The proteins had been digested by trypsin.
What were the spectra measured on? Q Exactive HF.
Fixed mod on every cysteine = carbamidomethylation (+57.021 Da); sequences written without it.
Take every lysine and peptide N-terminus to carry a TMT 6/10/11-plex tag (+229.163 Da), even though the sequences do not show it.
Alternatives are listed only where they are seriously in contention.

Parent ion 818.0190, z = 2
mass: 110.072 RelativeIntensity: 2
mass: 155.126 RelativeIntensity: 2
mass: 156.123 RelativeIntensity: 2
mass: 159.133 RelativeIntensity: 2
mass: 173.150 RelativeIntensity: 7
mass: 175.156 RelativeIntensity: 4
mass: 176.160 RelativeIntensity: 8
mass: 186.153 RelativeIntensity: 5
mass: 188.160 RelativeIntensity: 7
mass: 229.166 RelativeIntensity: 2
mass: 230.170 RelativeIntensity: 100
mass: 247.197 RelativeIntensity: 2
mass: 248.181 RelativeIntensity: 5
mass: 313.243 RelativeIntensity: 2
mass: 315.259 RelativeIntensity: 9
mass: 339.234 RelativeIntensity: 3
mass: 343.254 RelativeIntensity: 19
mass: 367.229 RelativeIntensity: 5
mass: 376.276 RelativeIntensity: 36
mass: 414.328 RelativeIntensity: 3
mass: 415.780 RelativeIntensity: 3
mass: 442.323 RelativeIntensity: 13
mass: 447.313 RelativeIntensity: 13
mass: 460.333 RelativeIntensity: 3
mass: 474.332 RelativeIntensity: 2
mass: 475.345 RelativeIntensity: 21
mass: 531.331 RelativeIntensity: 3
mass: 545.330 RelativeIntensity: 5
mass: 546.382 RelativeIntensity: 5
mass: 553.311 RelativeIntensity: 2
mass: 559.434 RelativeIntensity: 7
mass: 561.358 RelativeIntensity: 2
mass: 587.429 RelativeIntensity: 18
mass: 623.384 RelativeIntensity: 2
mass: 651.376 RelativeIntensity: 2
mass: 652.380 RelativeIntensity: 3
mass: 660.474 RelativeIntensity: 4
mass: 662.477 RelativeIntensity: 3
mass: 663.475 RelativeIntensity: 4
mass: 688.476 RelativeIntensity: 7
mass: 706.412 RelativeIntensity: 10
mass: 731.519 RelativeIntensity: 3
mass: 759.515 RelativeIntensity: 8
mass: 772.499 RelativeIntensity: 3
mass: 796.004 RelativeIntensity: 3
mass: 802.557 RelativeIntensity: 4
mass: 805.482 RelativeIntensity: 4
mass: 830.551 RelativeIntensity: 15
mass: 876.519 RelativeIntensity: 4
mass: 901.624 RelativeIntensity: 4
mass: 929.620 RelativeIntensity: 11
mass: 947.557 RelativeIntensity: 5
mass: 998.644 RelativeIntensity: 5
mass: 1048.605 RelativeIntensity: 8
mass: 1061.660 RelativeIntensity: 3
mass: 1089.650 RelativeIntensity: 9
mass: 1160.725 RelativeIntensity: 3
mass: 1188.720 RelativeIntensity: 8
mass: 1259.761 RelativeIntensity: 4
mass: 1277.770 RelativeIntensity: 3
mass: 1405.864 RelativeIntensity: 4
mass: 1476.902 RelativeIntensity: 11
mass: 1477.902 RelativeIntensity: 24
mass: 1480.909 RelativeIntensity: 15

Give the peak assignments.
y1 376.276; y2 447.313; y3 546.382; y4 706.412; y5 805.482; y6 876.519; y7 947.557; y8 1048.605; b1 587.429; b2 688.476; b3 759.515; b4 830.551; b4++ 415.780; b5 929.620; b6 1089.650; b6++ 545.330; b7 1188.720; b8 1259.761; a1 559.434; a3 731.519; a4 802.557; a5 901.624; a6 1061.660; a7 1160.725; intact tag 230.170

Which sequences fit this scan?
1. KTAAVCVAK | confident, 99%

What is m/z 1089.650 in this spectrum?
The m/z 1089.650 peak is b6, meaning the first 6 residues (KTAAVC), charge 1+.

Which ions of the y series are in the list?
y1, y2, y3, y4, y5, y6, y7 and y8.